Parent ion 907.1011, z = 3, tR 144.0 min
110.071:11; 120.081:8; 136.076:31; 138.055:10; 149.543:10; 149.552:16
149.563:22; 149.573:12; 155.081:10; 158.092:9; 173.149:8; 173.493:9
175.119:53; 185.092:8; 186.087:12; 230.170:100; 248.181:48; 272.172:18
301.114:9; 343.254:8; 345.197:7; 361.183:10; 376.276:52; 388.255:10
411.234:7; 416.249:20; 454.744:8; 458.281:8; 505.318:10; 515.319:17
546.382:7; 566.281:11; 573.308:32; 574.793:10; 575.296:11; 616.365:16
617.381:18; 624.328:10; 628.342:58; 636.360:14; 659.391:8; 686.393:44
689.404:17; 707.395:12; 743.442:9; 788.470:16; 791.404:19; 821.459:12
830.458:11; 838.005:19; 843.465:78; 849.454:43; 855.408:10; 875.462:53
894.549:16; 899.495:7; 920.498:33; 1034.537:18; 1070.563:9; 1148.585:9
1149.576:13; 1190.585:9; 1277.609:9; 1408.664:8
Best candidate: [+229.1629]-K[+100.0160]DLYANNVM[+15.9949]SGGTTMYPGIADR, 55% / [+229.1629]-K[+100.0160]DLYANNVMSGGTTM[+15.9949]YPGIADR, 35%
Positional isomers that this scan does not fully resolve.
Peaks accounted for (top candidate): 136.08 -> immonium Y, 158.09 -> y1-17, 175.12 -> y1, 230.17 -> intact tag, 361.18 -> y3, 458.28 -> b1, 566.28 -> b7-17^2+, 573.31 -> b2, 574.79 -> b7^2+, 575.30 -> b7^2+ 13C, 624.33 -> b8^2+, 628.34 -> y6, 686.39 -> b3, 791.40 -> y7, 821.46 -> a4, 849.45 -> b4, 920.50 -> b5, 1034.54 -> b6, 1148.59 -> b7

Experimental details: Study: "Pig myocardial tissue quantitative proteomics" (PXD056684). Sample: Sus scrofa domesticus. Experimental condition: strain: Large White; material: myocardial tissue. Protein digestion was performed with trypsin. Spectra were recorded on Orbitrap Fusion using HCD fragmentation.